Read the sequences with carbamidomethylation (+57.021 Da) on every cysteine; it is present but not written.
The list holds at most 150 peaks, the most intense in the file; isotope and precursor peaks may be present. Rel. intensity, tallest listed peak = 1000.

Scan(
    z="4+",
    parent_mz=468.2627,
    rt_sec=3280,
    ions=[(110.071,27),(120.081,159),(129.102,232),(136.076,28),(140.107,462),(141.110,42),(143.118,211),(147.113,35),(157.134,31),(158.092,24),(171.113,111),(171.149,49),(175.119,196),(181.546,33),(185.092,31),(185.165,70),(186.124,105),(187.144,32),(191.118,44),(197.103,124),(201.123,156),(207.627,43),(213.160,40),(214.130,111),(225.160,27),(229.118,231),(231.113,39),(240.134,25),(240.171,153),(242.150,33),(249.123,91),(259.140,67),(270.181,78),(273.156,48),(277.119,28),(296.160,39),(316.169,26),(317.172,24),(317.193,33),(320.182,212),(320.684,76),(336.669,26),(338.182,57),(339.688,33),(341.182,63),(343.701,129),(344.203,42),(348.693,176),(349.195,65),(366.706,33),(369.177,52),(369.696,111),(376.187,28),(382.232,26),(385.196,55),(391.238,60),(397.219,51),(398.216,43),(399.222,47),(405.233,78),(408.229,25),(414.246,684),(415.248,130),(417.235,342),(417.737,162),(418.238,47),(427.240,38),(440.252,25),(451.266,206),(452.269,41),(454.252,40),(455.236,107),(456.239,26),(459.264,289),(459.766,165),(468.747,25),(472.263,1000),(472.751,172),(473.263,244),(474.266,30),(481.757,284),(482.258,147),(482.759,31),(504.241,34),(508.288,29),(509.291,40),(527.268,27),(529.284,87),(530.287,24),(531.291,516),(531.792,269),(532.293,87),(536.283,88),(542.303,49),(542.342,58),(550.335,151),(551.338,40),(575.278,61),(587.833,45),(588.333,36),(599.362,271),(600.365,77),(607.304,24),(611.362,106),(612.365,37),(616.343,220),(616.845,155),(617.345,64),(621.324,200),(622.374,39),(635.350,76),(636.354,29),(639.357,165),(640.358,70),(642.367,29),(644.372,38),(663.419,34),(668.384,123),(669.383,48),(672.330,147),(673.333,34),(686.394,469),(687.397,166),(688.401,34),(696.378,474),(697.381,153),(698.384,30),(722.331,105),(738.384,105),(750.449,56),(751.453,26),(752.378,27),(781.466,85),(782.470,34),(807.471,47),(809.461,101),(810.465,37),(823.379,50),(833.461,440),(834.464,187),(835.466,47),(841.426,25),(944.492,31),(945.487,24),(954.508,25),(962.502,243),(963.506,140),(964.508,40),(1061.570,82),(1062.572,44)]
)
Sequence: GRPSGK(prop)GIVEFSGKPAAR
Confidence in the match: 90%
Molecular formula: C82H136N26O24
Intensity explained: 65%
Bonds covered: 15 of 17
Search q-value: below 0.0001
Organism: Homo sapiens
Fragment matches:
120.081 → imm(F)
143.118 → internal GI-CO
158.092 → y1-NH3
171.113 → internal GI
175.119 → y1
185.092 → internal PS
185.165 → internal IV-CO
186.124 → internal GK
197.103 → b2-NH3
201.123 → internal VE-CO
207.627 → y4(2+)
213.160 → internal IV
214.130 → b2
229.118 → internal VE
240.134 → internal PAA
242.150 → internal GK(prop)
249.123 → internal EF-CO
270.181 → internal GIV
273.156 → internal SGK
277.119 → internal EF
317.193 → y3
320.182 → b6(2+)
320.684 → b6(2+) M+1
339.688 → b7-H2O(2+)
343.701 → y7(2+)
344.203 → y7(2+) M+1
348.693 → b7(2+)
349.195 → b7(2+) M+1
376.187 → internal VEF
397.219 → y4-NH3
398.216 → b4
399.222 → internal GIVE
405.233 → b8(2+)
408.229 → y8-H2O(2+)
414.246 → y4
415.248 → y4 M+1
417.235 → y8(2+)
417.737 → y8(2+) M+1
418.238 → y8(2+) M+2
427.240 → a5
455.236 → b5
456.239 → b5 M+1
472.751 → y9-H2O(2+)
481.757 → y9(2+)
482.258 → y9(2+) M+1
482.759 → y9(2+) M+2
531.291 → y10(2+)
531.792 → y10(2+) M+1
532.293 → y10(2+) M+2
542.303 → b16(3+)
542.342 → y5
587.833 → y11(2+)
588.333 → y11(2+) M+1
599.362 → y6
600.365 → y6 M+1
611.362 → a6
612.365 → a6 M+1
616.343 → y12(2+)
616.845 → y12(2+) M+1
617.345 → y12(2+) M+2
639.357 → b6
640.358 → b6 M+1
668.384 → y7-H2O
669.383 → y7-H2O M+1
686.394 → y7
687.397 → y7 M+1
688.401 → y7 M+2
696.378 → b7
697.381 → b7 M+1
698.384 → b7 M+2
781.466 → a8
782.470 → a8 M+1
809.461 → b8
810.465 → b8 M+1
833.461 → y8
834.464 → y8 M+1
835.466 → y8 M+2
944.492 → y9-H2O
945.487 → y9-H2O M+1
962.502 → y9
963.506 → y9 M+1
964.508 → y9 M+2
1061.570 → y10
1062.572 → y10 M+1

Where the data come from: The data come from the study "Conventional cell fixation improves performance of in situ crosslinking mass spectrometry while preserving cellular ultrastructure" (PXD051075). The study covers Escherichia coli and Homo sapiens. The digest was prepared with trypsin. The fragmentation method was HCD, and the measurements were made on Orbitrap Eclipse.